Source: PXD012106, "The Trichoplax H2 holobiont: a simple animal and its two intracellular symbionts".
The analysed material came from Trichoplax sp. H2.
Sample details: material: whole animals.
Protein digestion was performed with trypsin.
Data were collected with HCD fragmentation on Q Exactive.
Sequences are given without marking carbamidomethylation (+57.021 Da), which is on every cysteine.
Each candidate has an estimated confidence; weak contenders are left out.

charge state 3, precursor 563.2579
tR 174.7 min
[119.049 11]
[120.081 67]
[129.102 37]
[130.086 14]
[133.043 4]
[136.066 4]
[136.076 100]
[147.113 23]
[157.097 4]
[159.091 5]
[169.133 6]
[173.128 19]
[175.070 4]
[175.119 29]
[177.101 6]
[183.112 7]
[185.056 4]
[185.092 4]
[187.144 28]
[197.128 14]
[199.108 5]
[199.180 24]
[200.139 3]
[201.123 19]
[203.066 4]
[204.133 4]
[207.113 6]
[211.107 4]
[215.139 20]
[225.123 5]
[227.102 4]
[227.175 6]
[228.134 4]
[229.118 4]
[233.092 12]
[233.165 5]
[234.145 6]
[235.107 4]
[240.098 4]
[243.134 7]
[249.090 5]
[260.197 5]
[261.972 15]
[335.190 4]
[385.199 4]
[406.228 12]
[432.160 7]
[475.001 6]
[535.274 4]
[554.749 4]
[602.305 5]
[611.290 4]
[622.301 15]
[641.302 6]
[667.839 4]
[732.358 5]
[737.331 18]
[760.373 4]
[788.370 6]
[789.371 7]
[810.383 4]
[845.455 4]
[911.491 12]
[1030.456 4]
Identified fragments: {"120.081": "Imm-F", "129.102": "y1-H2O", "130.086": "y1-NH3", "136.076": "Imm-Y", "147.113": "y1", "175.070": "internal DS-CO", "177.101": "a2", "185.056": "internal DS-H2O", "201.123": "internal ID-CO", "203.066": "internal DS", "229.118": "internal ID", "234.145": "y2", "335.190": "y3", "406.228": "y4", "535.274": "y5", "622.301": "y6", "641.302": "b6", "737.331": "y7", "760.373": "a7", "788.370": "b7"}
Ranking: {"GFAHIDFYDSEATSK": 0.99}
Chemical formula: C76H106N18O26 | Monoisotopic mass: 1686.7526 Da | Precursor error: -0.4 ppm | Intensity explained: 51% | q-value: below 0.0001 | Protein match: RRM domain-containing protein (TRIADDRAFT_57615, B3RZY1) | Measured neutral mass: 1686.752 Da | Stretches of unproven order: G1-D6